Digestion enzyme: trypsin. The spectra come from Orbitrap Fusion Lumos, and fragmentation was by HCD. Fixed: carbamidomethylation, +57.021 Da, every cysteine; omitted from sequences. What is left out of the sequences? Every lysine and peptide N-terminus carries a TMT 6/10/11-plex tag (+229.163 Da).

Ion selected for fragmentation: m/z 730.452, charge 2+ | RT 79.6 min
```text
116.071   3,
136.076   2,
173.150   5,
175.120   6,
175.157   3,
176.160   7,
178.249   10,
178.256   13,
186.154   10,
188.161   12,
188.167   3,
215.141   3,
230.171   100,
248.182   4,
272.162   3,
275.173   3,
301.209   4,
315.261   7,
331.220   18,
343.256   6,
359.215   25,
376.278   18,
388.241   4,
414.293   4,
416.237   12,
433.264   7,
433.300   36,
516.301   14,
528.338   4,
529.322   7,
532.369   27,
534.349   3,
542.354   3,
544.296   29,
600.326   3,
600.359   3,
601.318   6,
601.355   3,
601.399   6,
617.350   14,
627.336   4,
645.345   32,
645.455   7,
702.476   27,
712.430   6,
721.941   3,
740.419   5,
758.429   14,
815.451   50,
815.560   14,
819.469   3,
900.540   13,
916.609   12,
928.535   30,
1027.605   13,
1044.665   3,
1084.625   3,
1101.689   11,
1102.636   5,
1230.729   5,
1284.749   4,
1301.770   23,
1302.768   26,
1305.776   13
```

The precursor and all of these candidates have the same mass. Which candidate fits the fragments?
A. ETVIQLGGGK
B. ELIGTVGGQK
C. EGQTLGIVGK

Candidate C, EGQTLGIVGK.

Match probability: 0.99
Peak annotations: 376.278 y1, 433.300 y2, 532.369 y3, 645.455 y4, 702.476 y5, 815.560 y6, 916.609 y7, 1044.665 y8, 1101.689 y9, 359.215 b1, 416.237 b2, 544.296 b3, 645.345 b4, 758.429 b5, 815.451 b6, 928.535 b7, 1027.605 b8, 1084.625 b9, 627.336 b4-H2O, 740.419 b5-H2O, 331.220 a1, 388.241 a2, 516.301 a3, 617.350 a4, 900.540 a7, 721.941 p-NH3++, 215.141 internal TL, 272.162 internal TLG, 230.171 whole tag